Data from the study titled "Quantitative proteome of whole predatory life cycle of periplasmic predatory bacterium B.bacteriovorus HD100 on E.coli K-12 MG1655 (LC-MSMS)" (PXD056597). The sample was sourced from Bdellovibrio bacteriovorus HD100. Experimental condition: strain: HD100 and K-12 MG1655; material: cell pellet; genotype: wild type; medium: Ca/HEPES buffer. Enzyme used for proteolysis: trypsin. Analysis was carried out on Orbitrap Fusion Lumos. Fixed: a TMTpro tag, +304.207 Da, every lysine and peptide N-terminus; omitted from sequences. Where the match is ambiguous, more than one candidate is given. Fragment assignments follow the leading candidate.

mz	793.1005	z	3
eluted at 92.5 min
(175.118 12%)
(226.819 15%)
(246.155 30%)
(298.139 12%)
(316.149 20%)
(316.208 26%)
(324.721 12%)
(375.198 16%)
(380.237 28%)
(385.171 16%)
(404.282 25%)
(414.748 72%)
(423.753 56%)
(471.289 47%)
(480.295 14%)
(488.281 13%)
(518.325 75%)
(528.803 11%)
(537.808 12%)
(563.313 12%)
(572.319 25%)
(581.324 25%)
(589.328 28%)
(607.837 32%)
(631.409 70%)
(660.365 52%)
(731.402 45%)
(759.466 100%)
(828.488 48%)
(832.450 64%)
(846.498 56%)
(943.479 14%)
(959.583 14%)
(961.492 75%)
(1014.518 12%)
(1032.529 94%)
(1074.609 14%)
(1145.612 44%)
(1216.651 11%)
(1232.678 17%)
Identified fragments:
175.12,y1+ +R
246.16,y2+ +A
375.20,y3+ +E
488.28,y4+ +I
589.33,y5+ +T
660.37,y6+ +A
731.40,y7+ +A
832.45,y8+ +T
961.49,y9+ +E
1032.53,y10+ +A
1145.61,y11+ +L
1216.65,y12+ +A
404.28,b1+ +V
518.33,b2+ +N
631.41,b3+ +L
759.47,b4+ +Q
846.50,b5+ +S
959.58,b6+ +L
1074.61,b7+ +D
1232.68,b9+ +SA
943.48,y9-H2O+
1014.52,y10-H2O+
828.49,b5-H2O+
298.14,SLD-H2O internal
316.15,SLD internal
Suggested sequence: VNLQSLDSALAETAATIEAR
Estimated confidence: 99%
Not ruled out: none found
PTMs: only the fixed ones | Formula: C95[13C]7H174N26[15N]2O36 | Calculated monoisotopic mass: 2376.2821 Da | Mass error: -1.0 ppm | Explained intensity: 70% | Measured neutral mass: 2376.280 Da